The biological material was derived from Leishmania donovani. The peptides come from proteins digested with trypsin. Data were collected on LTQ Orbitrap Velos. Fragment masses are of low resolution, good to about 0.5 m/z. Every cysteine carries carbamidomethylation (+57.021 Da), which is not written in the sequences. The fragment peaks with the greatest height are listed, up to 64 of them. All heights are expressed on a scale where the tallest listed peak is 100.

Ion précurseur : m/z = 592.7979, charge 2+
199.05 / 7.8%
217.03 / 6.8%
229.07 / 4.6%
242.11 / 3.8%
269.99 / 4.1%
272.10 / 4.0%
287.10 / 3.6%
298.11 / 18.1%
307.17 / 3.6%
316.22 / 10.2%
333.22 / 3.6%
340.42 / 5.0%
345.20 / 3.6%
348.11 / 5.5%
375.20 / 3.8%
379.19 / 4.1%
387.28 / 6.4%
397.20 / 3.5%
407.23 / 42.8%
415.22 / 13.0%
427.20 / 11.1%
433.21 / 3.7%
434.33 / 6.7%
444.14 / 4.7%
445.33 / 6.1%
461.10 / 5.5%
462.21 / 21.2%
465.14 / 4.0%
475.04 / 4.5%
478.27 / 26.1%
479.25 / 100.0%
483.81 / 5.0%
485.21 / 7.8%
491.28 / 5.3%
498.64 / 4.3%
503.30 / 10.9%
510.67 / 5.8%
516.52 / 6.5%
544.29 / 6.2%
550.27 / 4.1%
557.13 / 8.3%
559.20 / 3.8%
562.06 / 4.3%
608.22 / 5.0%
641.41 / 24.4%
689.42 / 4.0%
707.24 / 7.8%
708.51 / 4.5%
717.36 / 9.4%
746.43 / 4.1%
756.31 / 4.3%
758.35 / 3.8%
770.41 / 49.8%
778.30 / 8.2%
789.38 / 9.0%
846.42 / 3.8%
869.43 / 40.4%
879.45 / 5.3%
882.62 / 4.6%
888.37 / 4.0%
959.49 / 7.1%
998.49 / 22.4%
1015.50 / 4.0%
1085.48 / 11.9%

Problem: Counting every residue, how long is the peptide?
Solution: The peptide is 10 residues long.

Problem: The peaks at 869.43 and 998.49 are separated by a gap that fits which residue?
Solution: The spacing of 129.06 matches glutamate (E), whose residue mass is 129.04.

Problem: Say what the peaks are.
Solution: 298.11 = b3-H2O+, 316.22 = b3+, 387.28 = a4+, 397.20 = b4-H2O+, 407.23 = y3+, 415.22 = b4+, 478.27 = y4+, 544.29 = b5+, 641.41 = y5+, 707.24 = b6+, 770.41 = y6+, 778.30 = b7+, 869.43 = y7+, 998.49 = y8+, 1085.48 = y9+

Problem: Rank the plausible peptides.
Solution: VSEVEYAPYK (99%)

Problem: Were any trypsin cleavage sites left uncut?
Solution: Count: 0.

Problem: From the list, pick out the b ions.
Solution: b3, b4, b5, b6 and b7.

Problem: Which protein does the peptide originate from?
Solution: AMP-binding enzyme family protein (CGC21_23135, E9B7P0), residues 15 to 24 (not unique: other genes encoding it, 3).

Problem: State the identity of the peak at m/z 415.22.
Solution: The signal at m/z 415.22 is annotated b4+: the first 4 residues (VSEV), charge 1+.